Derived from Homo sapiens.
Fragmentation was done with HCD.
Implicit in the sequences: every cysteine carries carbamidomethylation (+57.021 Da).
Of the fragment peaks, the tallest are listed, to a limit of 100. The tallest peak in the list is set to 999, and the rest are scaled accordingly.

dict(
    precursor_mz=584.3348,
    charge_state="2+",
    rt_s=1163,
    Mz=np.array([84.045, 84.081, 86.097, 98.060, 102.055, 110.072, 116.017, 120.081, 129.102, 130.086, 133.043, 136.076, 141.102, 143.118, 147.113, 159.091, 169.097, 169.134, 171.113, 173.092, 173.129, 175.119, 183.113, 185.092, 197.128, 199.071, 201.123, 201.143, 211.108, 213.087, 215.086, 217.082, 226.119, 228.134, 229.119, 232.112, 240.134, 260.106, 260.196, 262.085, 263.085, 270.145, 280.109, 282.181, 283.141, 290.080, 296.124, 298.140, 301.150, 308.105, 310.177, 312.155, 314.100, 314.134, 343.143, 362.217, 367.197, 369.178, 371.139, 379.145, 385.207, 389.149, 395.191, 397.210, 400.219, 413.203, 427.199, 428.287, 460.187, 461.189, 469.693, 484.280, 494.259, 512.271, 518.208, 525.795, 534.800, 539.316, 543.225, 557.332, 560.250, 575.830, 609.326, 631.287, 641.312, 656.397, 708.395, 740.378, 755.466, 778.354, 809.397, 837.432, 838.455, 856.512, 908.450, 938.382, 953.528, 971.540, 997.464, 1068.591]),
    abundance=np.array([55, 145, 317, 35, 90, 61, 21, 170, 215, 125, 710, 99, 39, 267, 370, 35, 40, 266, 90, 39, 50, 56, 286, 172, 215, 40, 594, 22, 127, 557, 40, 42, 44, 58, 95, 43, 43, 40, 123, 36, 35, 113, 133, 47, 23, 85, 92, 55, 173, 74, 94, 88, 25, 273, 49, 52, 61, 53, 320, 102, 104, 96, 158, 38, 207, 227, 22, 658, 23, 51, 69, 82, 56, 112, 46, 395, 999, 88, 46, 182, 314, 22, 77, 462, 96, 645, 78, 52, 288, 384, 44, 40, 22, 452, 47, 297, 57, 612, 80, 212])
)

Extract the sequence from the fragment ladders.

In neutral form, the 2+ precursor at m/z 584.3348 has a mass of 1166.655 Da.

y ions, from the C-terminus, starting at water plus a proton (19.018):
y1 147.113: +128.095 = K
y2 260.196: +113.083 = L/I
y4 428.287: +168.091 = maybe A + P; order not shown
y5 557.332: +129.045 = E
y6 656.397: +99.065 = V
y7 755.466: +99.069 = V
y8 856.512: +101.046 = T
y9 971.540: +115.028 = D
y10 1068.591: +97.051 = P
Last y -> MH+ (whole peptide): 99.07 = V

b-ion series, N-terminus onward, starting at 1.007 (a proton):
b2 197.128: +196.121 = maybe P + V; order not shown
b3 312.155: +115.027 = D
b4 413.203: +101.048 = T
b5 512.271: +99.068 = V
b7 740.378: +228.107 = maybe D + L/I, or E + V, or M + P; order not shown
b8 837.432: +97.054 = P
Beyond the last b ion, up to the whole peptide (MH+, less water): 312.22 = possibly R + R

Given the precursor mass, the b ion at 837.432 and the y ion at 260.196 break bonds that are 71.04 apart: A

The spectrum is assigned to VPDTVVEPALK, calculated mass 1166.655 Da. Telling L from I takes more than these masses.

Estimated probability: 99%
Marked peaks:
- Imm-E-H2O, 84.045
- Imm-K-NH3, 84.081
- Imm-L/I, 86.097
- Imm-E, 102.055
- y1-H2O, 129.102
- y1-NH3, 130.086
- internal-PA-CO, 141.102
- y1, 147.113
- internal-PA, 169.097
- a2, 169.134
- internal-TV-CO, 173.129
- internal-TV-H2O, 183.113
- internal-PD-CO, 185.092
- b2, 197.128
- internal-DT-H2O, 199.071
- internal-TV, 201.123
- internal-VE-H2O, 211.108
- internal-PD, 213.087
- internal-DT, 217.082
- internal-VE, 229.119
- y2, 260.196
- internal-PAL, 282.181
- internal-PDT-H2O, 296.124
- internal-EPA, 298.140
- b3, 312.155
- internal-PDT, 314.134
- a4, 385.207
- b4-H2O, 395.191
- internal-VEPA, 397.210
- b4, 413.203
- y4, 428.287
- a5, 484.280
- b5-H2O, 494.259
- b5, 512.271
- y10-H2O^2, 525.795
- y10^2, 534.800
- y5-H2O, 539.316
- y5, 557.332
- internal-PDTVVE, 641.312
- y6, 656.397
- b7, 740.378
- y7, 755.466
- b8, 837.432
- y8, 856.512
- y9-H2O, 953.528
- y9, 971.540
- y10, 1068.591